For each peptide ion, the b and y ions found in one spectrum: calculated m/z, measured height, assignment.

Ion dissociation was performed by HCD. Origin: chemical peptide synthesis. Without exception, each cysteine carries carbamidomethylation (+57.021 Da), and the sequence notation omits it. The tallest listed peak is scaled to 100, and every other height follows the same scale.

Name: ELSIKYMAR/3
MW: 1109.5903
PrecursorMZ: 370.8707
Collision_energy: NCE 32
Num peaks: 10
175.119 32 y1
243.134 1 b2
246.156 31 y2
334.681 26 y5++
377.197 44 y3
391.223 3 y6++
434.739 10 y7++
540.260 100 y4
668.355 59 y5
781.439 2 y6

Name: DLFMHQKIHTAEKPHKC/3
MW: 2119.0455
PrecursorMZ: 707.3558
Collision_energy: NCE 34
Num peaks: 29
179.048 54 y1
229.118 100 b2
307.143 89 y2
376.187 57 b3
444.202 23 y3
485.742 5 y8++
507.227 4 b4
541.255 82 y4
554.272 18 y9++
575.795 19 b9++
626.319 8 b10++
644.286 11 b5
669.350 21 y5
674.861 9 y11++
738.891 12 y12++
772.345 14 b6
790.406 6 b13++
798.393 19 y6
807.420 29 y13++
869.430 23 y7
872.940 18 y14++
900.440 12 b7
907.462 7 b15++
946.475 13 y15++
970.477 30 y8
1013.524 6 b8
1107.536 18 y9
1220.620 4 y10
1348.715 4 y11

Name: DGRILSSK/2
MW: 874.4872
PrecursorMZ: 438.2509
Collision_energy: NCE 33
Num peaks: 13
147.113 100 y1
173.056 4 b2
234.145 34 y2
278.166 2 b5++
321.177 22 y3
329.157 22 b3
380.737 51 y7++
434.261 8 y4
442.241 23 b4
547.345 5 y5
555.325 35 b5
642.357 44 b6
729.389 28 b7

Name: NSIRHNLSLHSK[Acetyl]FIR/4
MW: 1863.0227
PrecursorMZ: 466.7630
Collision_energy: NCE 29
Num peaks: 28
175.119 20 y1
202.082 10 b2
288.203 11 y2
303.192 3 y4++
304.667 13 b5++
315.166 3 b3
346.708 18 y5++
361.688 19 b6++
415.238 66 y6++
418.230 4 b7++
435.271 44 y3
461.746 8 b8++
465.261 7 y11+++
471.267 11 b4
471.780 11 y7++
515.296 48 y8++
517.295 32 y12+++
554.990 75 y13+++
571.838 25 y9++
584.001 100 y14+++
605.377 22 y4
608.326 15 b5
628.859 17 y10++
692.409 83 y5
697.389 4 y11++
829.468 32 y6
942.552 4 y7
1029.584 8 y8

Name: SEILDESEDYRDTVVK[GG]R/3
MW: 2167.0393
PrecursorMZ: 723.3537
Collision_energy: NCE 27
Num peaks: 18
175.119 2 y1
217.082 38 b2
330.166 24 b3
417.257 1 y2
443.250 3 b4
494.288 1 y7++
516.325 2 y3
558.277 1 b5
575.820 16 y8++
633.333 3 y9++
697.855 5 y10++
716.441 2 y5
741.371 19 y11++
805.892 31 y12++
831.468 1 y6
863.406 97 y13++
919.948 100 y14++
976.490 43 y15++

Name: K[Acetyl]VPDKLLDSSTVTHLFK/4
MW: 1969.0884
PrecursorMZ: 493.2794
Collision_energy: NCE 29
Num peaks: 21
147.113 18 y1
270.181 37 b2
294.181 11 y2
323.190 3 y5++
407.265 5 y3
423.248 4 y7++
466.764 5 y8++
510.280 12 y9++
544.324 15 y4
567.645 100 y15+++
567.793 15 y10++
624.335 11 y11++
645.372 47 y5
680.877 10 y12++
744.440 18 y6
744.925 13 y13++
802.438 9 y14++
845.488 12 y7
932.520 4 y8
1019.552 3 y9
1134.579 3 y10

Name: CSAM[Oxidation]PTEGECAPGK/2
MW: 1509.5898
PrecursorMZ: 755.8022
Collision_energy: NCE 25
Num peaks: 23
204.134 2 y2
248.070 7 b2
301.187 33 y3
319.107 25 b3
372.224 4 y4
466.142 50 b4
523.235 8 y10++
532.255 6 y5
596.752 11 y11++
632.271 5 y12++
661.297 2 y6
664.243 2 b6
675.787 1 y13++
718.319 14 y7
793.286 4 b7
847.361 5 y8
948.409 3 y9
979.350 2 b9
1045.462 100 y10
1139.380 2 b10
1192.497 12 y11
1210.417 12 b11
1263.534 7 y12

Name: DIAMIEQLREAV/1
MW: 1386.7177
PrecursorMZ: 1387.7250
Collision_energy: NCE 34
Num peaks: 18
229.118 10 b2
300.155 57 b3
431.196 56 b4
474.267 12 y4
544.280 31 b5
587.351 15 y5
673.323 23 b6
715.410 57 y6
801.381 18 b7
844.452 9 y7
914.465 14 b8
957.536 5 y8
1070.566 29 b9
1088.577 9 y9
1159.614 6 y10
1199.609 15 b10
1270.646 7 b11
1272.698 100 y11

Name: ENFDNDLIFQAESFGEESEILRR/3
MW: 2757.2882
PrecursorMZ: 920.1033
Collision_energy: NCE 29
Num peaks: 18
175.119 6 y1
244.093 18 b2
391.161 2 b3
544.788 3 y9++
618.323 4 y10++
661.839 12 y11++
726.360 7 y12++
735.258 2 b6
761.878 20 y13++
773.463 3 y6
825.908 20 y14++
899.442 100 y15++
955.984 61 y16++
1012.526 41 y17++
1070.039 21 y18++
1127.061 23 y19++
1184.574 35 y20++
1258.109 23 y21++

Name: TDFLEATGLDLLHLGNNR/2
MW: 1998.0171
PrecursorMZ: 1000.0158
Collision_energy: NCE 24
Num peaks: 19
175.119 70 y1
364.150 38 b3
460.226 78 y4
573.310 49 y5
606.277 30 b5
697.381 35 y13++
710.369 100 y6
761.902 30 y14++
818.444 43 y15++
823.453 30 y7
891.979 73 y16++
936.537 65 y8
1051.564 59 y9
1063.494 27 b10
1221.670 78 y11
1322.718 59 y12
1393.755 46 y13
1426.721 54 b13
1522.797 41 y14

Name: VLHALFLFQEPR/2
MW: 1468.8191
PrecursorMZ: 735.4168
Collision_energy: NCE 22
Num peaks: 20
213.160 2 b2
272.172 22 y2
350.219 29 b3
401.214 11 y3
421.256 25 b4
529.273 9 y4
534.340 29 b5
629.341 100 y10++
676.341 23 y5
681.408 17 b6
685.883 8 y11++
789.425 18 y6
794.492 16 b7
936.494 31 y7
941.561 6 b8
1049.578 20 y8
1069.619 5 b9
1120.615 20 y9
1198.662 8 b10
1257.674 3 y10